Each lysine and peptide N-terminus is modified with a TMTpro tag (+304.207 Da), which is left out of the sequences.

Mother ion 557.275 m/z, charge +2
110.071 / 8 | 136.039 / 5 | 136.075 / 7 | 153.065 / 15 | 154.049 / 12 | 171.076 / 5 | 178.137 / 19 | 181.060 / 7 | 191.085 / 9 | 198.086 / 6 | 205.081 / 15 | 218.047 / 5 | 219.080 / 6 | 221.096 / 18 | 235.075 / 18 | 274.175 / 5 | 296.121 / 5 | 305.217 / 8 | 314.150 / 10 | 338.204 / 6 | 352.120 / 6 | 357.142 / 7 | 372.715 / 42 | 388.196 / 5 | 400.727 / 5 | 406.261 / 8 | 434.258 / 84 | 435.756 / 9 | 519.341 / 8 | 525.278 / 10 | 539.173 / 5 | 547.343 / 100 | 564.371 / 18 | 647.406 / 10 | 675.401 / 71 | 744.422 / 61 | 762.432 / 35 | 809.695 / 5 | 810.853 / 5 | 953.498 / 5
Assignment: ELQSM(+15.99)AD
Match probability: 98%
Close rivals: none
Mods: oxidation on M5
Theoretical neutral mass: 1112.5344 Da
Intensity explained: 64%
Specificity: one end was not made by the enzyme
Stretches of unproven order: A6-D7
Marked peaks: 205.081 y2, 352.120 y3, 434.258 b1, 547.343 b2, 675.401 b3, 762.432 b4, 744.422 b4-H2O, 406.261 a1, 647.406 a3, 525.278 precursor-CH4SO 2+, 191.085 int(M(+15.99)A-CO), 219.080 int(M(+15.99)A), 235.075 int(SM(+15.99)), 305.217 tag ion

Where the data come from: Origin (species): Homo sapiens. Experimental condition: strain: HAP1; material: cells; genotype: MTHFD1 K56R; extract: BFP pulldown. The digest was prepared with trypsin. Recorded with HCD fragmentation (instrument: Orbitrap Fusion Lumos).